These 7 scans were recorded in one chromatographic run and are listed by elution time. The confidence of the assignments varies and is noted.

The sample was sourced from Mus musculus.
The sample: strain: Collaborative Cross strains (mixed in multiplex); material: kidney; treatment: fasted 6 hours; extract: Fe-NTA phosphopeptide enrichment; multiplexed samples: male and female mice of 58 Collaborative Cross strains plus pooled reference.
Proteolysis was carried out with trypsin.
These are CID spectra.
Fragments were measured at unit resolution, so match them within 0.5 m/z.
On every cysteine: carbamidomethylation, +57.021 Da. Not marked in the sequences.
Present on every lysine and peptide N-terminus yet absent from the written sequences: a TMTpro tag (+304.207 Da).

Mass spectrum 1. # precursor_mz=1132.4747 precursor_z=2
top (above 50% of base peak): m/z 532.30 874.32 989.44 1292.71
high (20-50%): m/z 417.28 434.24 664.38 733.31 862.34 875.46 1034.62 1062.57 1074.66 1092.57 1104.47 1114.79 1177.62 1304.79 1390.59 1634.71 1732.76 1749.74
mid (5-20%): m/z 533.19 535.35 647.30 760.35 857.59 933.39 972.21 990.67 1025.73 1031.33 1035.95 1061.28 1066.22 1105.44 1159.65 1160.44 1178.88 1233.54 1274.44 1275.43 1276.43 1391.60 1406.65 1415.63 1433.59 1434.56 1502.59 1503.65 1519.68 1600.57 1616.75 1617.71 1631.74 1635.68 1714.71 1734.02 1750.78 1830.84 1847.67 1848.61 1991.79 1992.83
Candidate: ETES[+79.9663]EAEDDNLDDLER
Assignment confidence: firm, 99%
Other candidates: none found
Peaks accounted for: 874.32 is y(7) | 989.44 is y(8) | 1292.71 is b(9)-H3PO4 | 532.30 is y(4) | 1177.62 is b(8)-H3PO4 | 1732.76 is y(15)-H3PO4 or b(12) | 1634.71 is b(12)-H3PO4 | 1304.79 is y(11) | 1749.74 is b(13)-H3PO4 | 417.28 is y(3) | 862.34 is b(5)-H3PO4 | 1390.59 is b(9) | 875.46 is y(7) isotope | 1104.47 is y(9) | 1062.57 is b(7)-H3PO4 | 733.31 is b(4)-H3PO4 | 434.24 is b(1) | 664.38 is b(3) | 1275.43 is b(8) | 1502.59 is y(13)-H3PO4 | 1433.59 is y(12) | 1991.79 is b(15)-H3PO4 | 1847.67 is b(13) | 1750.78 is b(13)-H3PO4 isotope | 1992.83 is b(15)-H3PO4 isotope | 1233.54 is y(10) | 1503.65 is y(13)-H3PO4 isotope | 1830.84 is y(15) | 933.39 is b(6)-H3PO4 | 760.35 is y(6) | 647.30 is y(5) | 1635.68 is b(12)-H3PO4 isotope | 1276.43 is b(8) isotope | 1031.33 is b(6) | 1617.71 is b(11) | 1105.44 is y(9) isotope | 1519.68 is b(11)-H3PO4 | 1434.56 is y(12) isotope | 1406.65 is b(10)-H3PO4 | 1160.44 is b(7) | 1631.74 is y(14)-H3PO4 | 535.35 is b(2) | 1391.60 is b(9) isotope | 1714.71 is b(12)-H2O | 533.19 is y(4) isotope | 1415.63 is y(12)-H2O | 1848.61 is b(13) isotope

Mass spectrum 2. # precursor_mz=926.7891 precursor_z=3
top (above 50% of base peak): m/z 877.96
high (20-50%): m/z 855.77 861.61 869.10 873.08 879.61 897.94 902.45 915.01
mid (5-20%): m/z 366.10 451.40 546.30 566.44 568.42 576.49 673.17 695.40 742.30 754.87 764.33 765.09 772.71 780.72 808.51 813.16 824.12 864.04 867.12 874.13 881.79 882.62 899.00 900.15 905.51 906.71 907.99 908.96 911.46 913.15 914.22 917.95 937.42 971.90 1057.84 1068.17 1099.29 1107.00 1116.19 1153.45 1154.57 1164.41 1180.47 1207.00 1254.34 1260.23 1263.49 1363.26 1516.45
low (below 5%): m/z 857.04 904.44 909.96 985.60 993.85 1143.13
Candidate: KTS[+79.9663]FDENDSEELEDK
Assignment confidence: fair, 65%
Other candidates: KT[+79.9663]SFDENDSEELEDK (speculative, 20%); KTSFDENDS[+79.9663]EELEDK (speculative, 10%)
Positional isomers that this scan does not fully resolve.
Peaks accounted for for the first candidate: 451.40 is y(1) | 1107.00 is b(13)++ | 566.44 is y(2) | 1153.45 is y(7) | 808.51 is y(4) | 764.33 is b(8)-H3PO4++ | 695.40 is y(3) | 1154.57 is y(7) isotope | 993.85 is b(12)-H3PO4++ | 857.04 is b(9)++

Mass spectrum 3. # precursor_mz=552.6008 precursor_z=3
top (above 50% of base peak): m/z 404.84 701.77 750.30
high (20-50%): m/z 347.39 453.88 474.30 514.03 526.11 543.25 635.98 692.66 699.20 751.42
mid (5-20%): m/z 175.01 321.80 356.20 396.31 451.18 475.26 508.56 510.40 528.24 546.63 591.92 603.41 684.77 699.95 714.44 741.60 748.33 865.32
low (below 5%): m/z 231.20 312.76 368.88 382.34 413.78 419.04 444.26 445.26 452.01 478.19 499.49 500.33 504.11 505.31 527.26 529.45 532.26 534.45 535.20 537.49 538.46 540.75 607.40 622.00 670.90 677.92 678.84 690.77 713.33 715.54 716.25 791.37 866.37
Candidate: RYS[+79.9663]DFEWLR
Assignment confidence: firm, 99%
Other candidates: none found
Peaks accounted for: 404.84 is b(4)-H3PO4++ | 750.30 is y(5) | 543.25 is b(6)-H3PO4++ | 692.66 is b(8)-H3PO4++ | 635.98 is b(7)-H3PO4++ | 453.88 is b(4)++ | 474.30 is y(3) | 347.39 is b(3)-H3PO4++ | 751.42 is y(5) isotope | 591.92 is b(6)++ | 546.63 is p-H2O+++ | 865.32 is y(6) | 175.01 is y(1) | 684.77 is b(7)++ | 475.26 is y(3) isotope | 478.19 is b(5)-H3PO4++ | 866.37 is y(6) isotope | 791.37 is b(3)

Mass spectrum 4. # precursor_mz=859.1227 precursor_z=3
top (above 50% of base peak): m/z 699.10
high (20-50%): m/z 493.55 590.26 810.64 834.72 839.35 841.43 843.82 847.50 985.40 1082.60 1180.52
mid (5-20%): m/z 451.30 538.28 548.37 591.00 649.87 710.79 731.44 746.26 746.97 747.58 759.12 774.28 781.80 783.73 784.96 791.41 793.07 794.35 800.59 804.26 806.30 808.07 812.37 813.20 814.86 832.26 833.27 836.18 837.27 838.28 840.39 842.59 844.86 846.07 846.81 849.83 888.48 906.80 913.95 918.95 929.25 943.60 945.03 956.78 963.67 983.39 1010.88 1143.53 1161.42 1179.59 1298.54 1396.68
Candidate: RGS[+79.9663]LGEEGPEPPPPPPLPLVR
Assignment confidence: good, 90%
Other candidates: none found
Peaks accounted for: 699.10 is b(10)++ | 590.26 is y(11)++ | 493.55 is y(9)++ | 843.82 is b(14)-H3PO4++ | 985.40 is y(9) | 1082.60 is y(10) | 649.87 is b(10)-H3PO4++ | 1396.68 is b(10) | 1179.59 is y(11) | 791.41 is y(7) | 838.28 is b(5)-NH3 | 747.58 is b(11)++ | 837.27 is b(5)-H2O | 888.48 is y(8) | 1298.54 is b(10)-H3PO4

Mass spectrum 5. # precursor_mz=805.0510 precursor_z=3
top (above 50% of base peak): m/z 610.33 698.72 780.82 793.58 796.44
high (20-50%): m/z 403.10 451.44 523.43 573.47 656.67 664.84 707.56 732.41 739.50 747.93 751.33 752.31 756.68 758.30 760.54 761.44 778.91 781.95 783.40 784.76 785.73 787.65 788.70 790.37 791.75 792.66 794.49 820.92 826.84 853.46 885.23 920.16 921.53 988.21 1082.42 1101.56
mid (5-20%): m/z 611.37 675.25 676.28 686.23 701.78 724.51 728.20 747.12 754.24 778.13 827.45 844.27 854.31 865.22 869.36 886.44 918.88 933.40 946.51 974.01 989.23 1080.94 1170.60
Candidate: TFGPPPSLS[+79.9663]PGAFSYSSSSR
Assignment confidence: good, 85%
Other candidates: none found
Peaks accounted for: 610.33 is b(3) | 756.68 is y(14)++ or y(15)-H3PO4++ | 573.47 is y(11)++ | 1101.56 is b(8) | 820.92 is b(13)++ | 523.43 is y(5) | 656.67 is y(12)++ | 611.37 is b(3) isotope | 1170.60 is b(9)-H3PO4 | 686.23 is y(6)

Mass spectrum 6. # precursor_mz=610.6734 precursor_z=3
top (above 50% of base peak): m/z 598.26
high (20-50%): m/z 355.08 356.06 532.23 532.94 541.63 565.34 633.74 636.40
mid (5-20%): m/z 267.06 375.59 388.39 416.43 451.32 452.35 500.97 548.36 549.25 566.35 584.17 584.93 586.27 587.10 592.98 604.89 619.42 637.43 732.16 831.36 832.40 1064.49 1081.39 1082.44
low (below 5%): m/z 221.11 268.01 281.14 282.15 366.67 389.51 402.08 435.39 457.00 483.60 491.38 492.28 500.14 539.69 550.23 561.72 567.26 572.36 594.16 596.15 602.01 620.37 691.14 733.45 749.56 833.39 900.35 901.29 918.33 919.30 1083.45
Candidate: S[+79.9663]FLVSYIANK
Assignment confidence: firm, 99%
Other candidates: none found
Peaks accounted for: 598.26 is b(7)++ | 633.74 is b(8)++ | 565.34 is y(2) | 636.40 is y(3) | 532.23 is b(6)-H2O++ | 541.63 is b(6)++ or y(7)-NH3++ | 451.32 is y(1) | 566.35 is y(2) isotope | 637.43 is y(3) isotope | 619.42 is b(2) or y(3)-NH3 | 831.36 is b(4) | 548.36 is y(2)-NH3 | 604.89 is p-H2O+++ | 416.43 is b(4)++ | 584.17 is b(8)-H3PO4++ | 1081.39 is b(6) | 452.35 is y(1) isotope | 733.45 is b(4)-H3PO4 | 492.28 is b(6)-H3PO4++ | 749.56 is y(4) | 457.00 is y(5)++

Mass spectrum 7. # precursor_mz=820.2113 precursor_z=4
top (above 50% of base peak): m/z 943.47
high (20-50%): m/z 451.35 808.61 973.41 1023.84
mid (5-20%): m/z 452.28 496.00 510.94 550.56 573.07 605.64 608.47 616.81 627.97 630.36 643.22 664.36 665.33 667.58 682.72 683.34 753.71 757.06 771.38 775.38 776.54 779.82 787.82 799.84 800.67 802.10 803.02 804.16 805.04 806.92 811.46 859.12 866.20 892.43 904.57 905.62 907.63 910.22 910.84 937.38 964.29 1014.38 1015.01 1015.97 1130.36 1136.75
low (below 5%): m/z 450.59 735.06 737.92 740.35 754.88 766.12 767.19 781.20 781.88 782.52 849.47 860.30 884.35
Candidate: GKLTPS[+79.9663]PVDFTITPETLQNVK
Assignment confidence: tentative, 45%
Other candidates: GKLT[+79.9663]PSPVDFTITPETLQNVK (tentative, 40%); GKLTPSPVDFTIT[+79.9663]PETLQNVK (speculative, 5%)
Positional isomers that this scan does not fully resolve.
Peaks accounted for for the first candidate: 1023.84 is b(13)++ | 451.35 is y(1) | 973.41 is b(12)++ | 775.38 is y(4)-NH3 | 664.36 is y(3) | 964.29 is b(12)-H2O++ | 907.63 is b(3) | 550.56 is y(2) | 452.28 is y(1) isotope | 1136.75 is b(15)++ | 665.33 is y(3) isotope | 866.20 is b(10)++